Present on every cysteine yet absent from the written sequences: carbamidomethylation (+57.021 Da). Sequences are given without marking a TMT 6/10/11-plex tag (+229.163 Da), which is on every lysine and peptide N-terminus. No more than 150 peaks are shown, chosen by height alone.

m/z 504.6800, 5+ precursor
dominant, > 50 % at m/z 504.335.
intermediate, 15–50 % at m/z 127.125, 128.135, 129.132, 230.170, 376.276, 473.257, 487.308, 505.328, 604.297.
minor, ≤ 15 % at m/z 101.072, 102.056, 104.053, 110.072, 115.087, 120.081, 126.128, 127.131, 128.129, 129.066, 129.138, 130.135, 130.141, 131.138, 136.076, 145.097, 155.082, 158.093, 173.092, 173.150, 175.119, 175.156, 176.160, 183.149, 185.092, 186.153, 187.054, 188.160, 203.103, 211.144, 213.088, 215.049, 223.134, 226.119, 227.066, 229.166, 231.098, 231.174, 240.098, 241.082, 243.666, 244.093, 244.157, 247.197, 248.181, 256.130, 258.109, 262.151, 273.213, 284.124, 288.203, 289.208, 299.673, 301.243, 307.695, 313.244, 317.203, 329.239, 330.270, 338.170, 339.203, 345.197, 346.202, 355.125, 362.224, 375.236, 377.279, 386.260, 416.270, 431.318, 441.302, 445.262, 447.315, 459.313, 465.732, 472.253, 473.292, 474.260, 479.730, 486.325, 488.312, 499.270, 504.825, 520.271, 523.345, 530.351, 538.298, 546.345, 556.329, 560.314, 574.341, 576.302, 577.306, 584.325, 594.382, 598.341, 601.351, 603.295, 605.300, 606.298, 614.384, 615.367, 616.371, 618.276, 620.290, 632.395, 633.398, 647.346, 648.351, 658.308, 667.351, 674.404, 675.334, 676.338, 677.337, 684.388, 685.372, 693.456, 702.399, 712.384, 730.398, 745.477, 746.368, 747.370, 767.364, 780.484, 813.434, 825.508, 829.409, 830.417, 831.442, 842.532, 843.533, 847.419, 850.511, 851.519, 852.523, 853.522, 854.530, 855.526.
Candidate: DQMAATEQDKTPLQQK
ID confidence: 90%
Runners-up: n/a
Modifications: only the fixed ones
Precursor mass error: -1.3 ppm
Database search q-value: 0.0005
Source protein: Sarcoplasmic/endoplasmic reticulum calcium ATPase 1 (Atp2a1, Q8R429)
Position in protein: 237-252
Protein's organism: Mus musculus
Residues the ladder does not order: E7-T11
Ions assigned: 101.07 -> immonium Q; 102.06 -> immonium E; 104.05 -> immonium M; 126.13 -> tag reporter; 127.13 -> tag reporter; 127.13 -> tag reporter; 128.13 -> tag reporter; 128.14 -> tag reporter; 129.13 -> tag reporter; 129.14 -> tag reporter; 130.14 -> tag reporter; 130.14 -> tag reporter; 131.14 -> tag reporter; 145.10 -> int(AT-CO); 155.08 -> int(AT-H2O); 173.09 -> int(AT); 183.15 -> int(PL-CO); 203.10 -> int(TE-CO); 211.14 -> int(PL); 213.09 -> int(TE-H2O); 230.17 -> cleaved tag; 231.10 -> int(TE); 231.17 -> cleaved tag isotope; 240.10 -> int(EQ-H2O); 244.09 -> int(QD); 244.16 -> y2-NH3^2+; 258.11 -> int(EQ); 317.20 -> a1; 339.20 -> int(PLQ); 345.20 -> b1; 346.20 -> b1 isotope; 376.28 -> y1; 377.28 -> y1 isotope; 431.32 -> int(KT-CO); 441.30 -> int(KT-H2O); 445.26 -> a2; 459.31 -> int(KT); 473.26 -> b2; 473.29 -> int(DK); 474.26 -> b2 isotope; 486.33 -> y2-H2O; 487.31 -> y2-NH3; 488.31 -> y2-NH3 isotope; 556.33 -> int(DKT-H2O); 574.34 -> int(DKT); 576.30 -> a3; 577.31 -> a3 isotope; 601.35 -> int(QDK); 604.30 -> b3; 605.30 -> b3 isotope; 606.30 -> b3 2nd isotope; 614.38 -> y3-H2O; 615.37 -> y3-NH3; 616.37 -> y3-NH3 isotope; 632.40 -> y3; 633.40 -> y3 isotope; 658.31 -> b4-NH3; 675.33 -> b4; 676.34 -> b4 isotope; 677.34 -> b4 2nd isotope; 702.40 -> int(QDKT); 730.40 -> int(EQDK); 745.48 -> y4; 746.37 -> b5; 747.37 -> b5 isotope; 825.51 -> y5-NH3; 829.41 -> b6-H2O; 830.42 -> b6-H2O isotope; 842.53 -> y5; 843.53 -> y5 isotope; 847.42 -> b6

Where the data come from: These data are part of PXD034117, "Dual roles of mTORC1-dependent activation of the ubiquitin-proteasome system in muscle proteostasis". The analysed material came from Mus musculus. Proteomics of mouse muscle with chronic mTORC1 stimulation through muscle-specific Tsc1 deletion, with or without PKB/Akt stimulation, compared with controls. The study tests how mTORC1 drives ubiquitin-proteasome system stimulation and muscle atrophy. Sample details: material: skeletal muscle. The peptides come from proteins digested with trypsin. Instrument = Q Exactive HF.